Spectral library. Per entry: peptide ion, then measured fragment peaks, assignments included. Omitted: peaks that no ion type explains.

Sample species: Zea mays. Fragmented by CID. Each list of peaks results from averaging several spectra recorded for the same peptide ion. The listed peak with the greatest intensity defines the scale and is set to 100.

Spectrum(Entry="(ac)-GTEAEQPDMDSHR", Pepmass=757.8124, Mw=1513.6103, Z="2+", x=[302.1271, 312.1137, 329.1341, 330.1226, 383.1477, 399.1993, 401.1581, 458.1774, 484.1968, 484.6898, 512.1902, 514.2275, 530.1983, 593.2406, 640.2436, 645.2663, 658.2593, 748.7914, 760.2945, 857.3437, 968.3634, 985.4009, 1097.4121, 1114.4445, 1185.4755, 1314.5222], i=[4.59, 10.95, 6.09, 21.21, 7.67, 5.28, 42.69, 4.82, 6.74, 13.53, 3.81, 6.82, 19.24, 8.89, 3.97, 13.18, 8.36, 11.47, 6.27, 100.00, 8.69, 26.68, 4.35, 14.67, 11.30, 2.82], ion=["a3", "b3-H2O", "internal AEQ", "b3", "b4-H2O", "y3", "b4", "internal EAEQ", "y8-H2O 2+", "y8-NH3 2+", "b5-H2O", "y4", "b5", "y10 2+", "b6-H2O", "y5", "b6", "p-H2O 2+", "y6", "y7", "y8-NH3", "y8", "y9-NH3", "y9", "y10", "y11"])
Confidence in the match: 99%

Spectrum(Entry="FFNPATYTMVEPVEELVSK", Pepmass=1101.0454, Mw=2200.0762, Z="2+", x=[409.1816, 410.1900, 534.2560, 560.2370, 575.3364, 577.2693, 660.3062, 661.2852, 678.3218, 823.3701, 824.3527, 841.3802, 888.4384, 896.9455, 900.4924, 942.4248, 945.4614, 953.9690, 954.4645, 1029.5366, 1055.4521, 1073.4658, 1092.0316, 1092.5295, 1128.6083, 1172.5377, 1259.6538, 1260.6418, 1301.5747, 1360.6945, 1523.7466], i=[38.83, 17.78, 12.61, 10.21, 10.21, 31.90, 15.64, 15.02, 56.92, 25.94, 12.68, 66.88, 22.93, 100.00, 72.58, 33.91, 13.56, 31.12, 60.82, 81.86, 18.57, 29.94, 18.37, 30.00, 31.29, 21.85, 12.55, 19.45, 25.96, 29.70, 26.73], ion=["b3", "b3 13C", "internal PATYT", "b5-NH3", "y5", "b5", "b6-H2O", "b6-NH3", "b6", "b7-H2O", "b7-NH3", "b7", "y16-NH3 2+", "y16 2+", "y8", "b8", "y17-NH3 2+", "y17 2+", "y17 2+ 13C", "y9", "b9-H2O", "b9", "p-H2O 2+", "p-NH3 2+", "y10", "b10", "y11", "y11 13C", "b11", "y12", "y13"])
Confidence in the match: 99%

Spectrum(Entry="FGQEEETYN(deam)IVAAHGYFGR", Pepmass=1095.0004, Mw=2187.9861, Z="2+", x=[379.2001, 388.1313, 434.2024, 444.1590, 462.1891, 591.2259, 599.2827, 720.2756, 721.2677, 736.3351, 807.3714, 878.4121, 966.3726, 977.4730, 992.9569, 993.4462, 1082.4124, 1086.4812, 1090.5717, 1099.4280, 1205.6115, 1311.5626, 1368.6705, 1453.6200, 1590.7461], i=[23.39, 20.91, 16.35, 13.56, 11.80, 59.80, 72.43, 27.02, 25.55, 52.16, 39.53, 100.00, 21.53, 28.99, 13.03, 20.58, 18.94, 84.34, 18.12, 12.73, 46.47, 18.00, 17.28, 16.97, 14.59], ion=["y3", "internal EEE", "a4", "internal GQEE", "b4", "b5", "y5", "b6", "b6 13C", "y6", "y7", "y8", "b8-H2O", "y9", "y17 2+", "y17 2+ 13C", "b9-NH3", "p-NH3 2+", "y10", "b9", "y11", "b11", "y12", "b13", "b14"])
Confidence in the match: 99%